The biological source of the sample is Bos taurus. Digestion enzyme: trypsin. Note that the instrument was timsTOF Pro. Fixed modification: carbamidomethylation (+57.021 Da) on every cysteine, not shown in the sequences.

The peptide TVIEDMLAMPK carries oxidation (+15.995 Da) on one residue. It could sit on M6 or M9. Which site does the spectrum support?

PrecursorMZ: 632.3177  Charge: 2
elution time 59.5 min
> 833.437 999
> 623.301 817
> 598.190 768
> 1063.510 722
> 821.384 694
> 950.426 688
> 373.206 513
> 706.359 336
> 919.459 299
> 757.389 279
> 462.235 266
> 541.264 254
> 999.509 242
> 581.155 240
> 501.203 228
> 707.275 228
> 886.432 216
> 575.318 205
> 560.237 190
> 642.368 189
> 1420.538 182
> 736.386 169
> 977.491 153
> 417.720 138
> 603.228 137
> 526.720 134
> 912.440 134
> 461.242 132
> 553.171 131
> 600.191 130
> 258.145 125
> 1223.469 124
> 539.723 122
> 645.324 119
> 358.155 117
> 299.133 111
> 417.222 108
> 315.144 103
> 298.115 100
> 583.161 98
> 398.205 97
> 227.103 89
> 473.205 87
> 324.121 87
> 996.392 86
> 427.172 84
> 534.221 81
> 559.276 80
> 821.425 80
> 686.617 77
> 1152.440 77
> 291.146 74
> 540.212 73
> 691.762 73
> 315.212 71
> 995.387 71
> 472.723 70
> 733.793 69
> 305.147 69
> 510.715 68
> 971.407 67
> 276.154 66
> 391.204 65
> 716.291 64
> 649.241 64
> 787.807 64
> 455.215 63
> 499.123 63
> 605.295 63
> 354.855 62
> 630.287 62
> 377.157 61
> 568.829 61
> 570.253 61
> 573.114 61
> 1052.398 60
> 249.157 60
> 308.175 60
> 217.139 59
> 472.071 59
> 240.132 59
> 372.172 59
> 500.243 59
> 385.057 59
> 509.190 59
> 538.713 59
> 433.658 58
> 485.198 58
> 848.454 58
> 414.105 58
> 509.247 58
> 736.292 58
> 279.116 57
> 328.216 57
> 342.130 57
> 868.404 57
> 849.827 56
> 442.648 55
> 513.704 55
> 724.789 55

For y4 at 462.235 and y5 at 575.318, M9 gives a match and placement on M6 gives none. The residue carrying it is M9: TVIEDMLAM[+15.9949]PK.

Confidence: 99%
Marked peaks:
462.235 y4
575.318 y5
706.359 y6
757.389 y7-CH4SO
821.384 y7
886.432 y8-CH4SO
950.426 y8
999.509 y9-CH4SO
1063.510 y9